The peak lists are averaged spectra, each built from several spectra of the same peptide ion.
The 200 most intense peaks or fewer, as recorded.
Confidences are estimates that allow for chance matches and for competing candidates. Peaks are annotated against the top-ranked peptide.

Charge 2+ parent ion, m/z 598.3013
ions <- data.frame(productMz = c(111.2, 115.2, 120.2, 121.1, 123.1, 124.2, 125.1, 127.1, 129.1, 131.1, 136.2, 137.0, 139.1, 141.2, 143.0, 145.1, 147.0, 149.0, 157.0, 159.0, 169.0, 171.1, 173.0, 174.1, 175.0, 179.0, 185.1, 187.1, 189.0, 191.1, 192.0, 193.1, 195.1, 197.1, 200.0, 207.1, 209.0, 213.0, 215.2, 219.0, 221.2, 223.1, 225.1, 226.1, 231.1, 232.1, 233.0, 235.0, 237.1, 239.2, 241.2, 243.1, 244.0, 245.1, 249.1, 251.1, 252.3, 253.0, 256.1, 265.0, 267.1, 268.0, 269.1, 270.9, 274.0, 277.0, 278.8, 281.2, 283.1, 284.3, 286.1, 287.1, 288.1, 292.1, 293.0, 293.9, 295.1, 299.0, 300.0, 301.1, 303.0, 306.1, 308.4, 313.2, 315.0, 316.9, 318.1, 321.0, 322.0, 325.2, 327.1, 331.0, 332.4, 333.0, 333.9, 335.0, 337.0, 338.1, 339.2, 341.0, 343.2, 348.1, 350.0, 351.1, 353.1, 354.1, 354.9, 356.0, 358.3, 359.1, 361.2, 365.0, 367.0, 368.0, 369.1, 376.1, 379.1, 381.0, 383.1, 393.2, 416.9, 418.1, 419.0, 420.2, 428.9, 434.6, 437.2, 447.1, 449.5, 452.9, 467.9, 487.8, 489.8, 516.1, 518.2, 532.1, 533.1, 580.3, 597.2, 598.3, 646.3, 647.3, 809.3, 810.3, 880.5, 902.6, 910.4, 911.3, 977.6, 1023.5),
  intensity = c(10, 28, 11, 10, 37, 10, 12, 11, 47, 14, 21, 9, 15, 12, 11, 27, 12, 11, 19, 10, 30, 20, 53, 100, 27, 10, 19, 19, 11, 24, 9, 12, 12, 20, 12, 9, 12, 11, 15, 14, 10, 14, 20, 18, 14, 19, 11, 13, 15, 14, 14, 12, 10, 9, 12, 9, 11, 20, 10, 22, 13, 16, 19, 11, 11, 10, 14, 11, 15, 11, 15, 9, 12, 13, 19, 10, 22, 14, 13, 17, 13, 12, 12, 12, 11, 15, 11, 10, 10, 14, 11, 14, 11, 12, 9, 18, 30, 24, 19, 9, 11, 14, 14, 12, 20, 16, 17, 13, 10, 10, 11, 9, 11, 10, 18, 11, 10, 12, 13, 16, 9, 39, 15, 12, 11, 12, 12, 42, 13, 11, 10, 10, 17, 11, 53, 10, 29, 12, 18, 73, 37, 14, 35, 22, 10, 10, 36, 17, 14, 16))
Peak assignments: 145.1 [a2], 173.0 [b2], 175.0 [y1], 232.1 [y2], 286.1 [b3], 361.2 [y3], 418.1 [y4], 419.0 [y4 isotope], 533.1 [y5], 646.3 [y6], 647.3 [y6 isotope], 809.3 [y7], 810.3 [y7 isotope], 910.4 [y8], 911.3 [y8 isotope], 1023.5 [y9]
Candidate sequences:
1. TALTYLDGEGR (prob. 99%)
Mods: none
Theoretical neutral mass: 1194.5881 Da
Share of listed intensity explained: 17%
Cleavages seen: 9 of 10

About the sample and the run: The sample comes from Zea mays. The peptide ions were fragmented by HCD. Fragment tolerance: 0.5 m/z.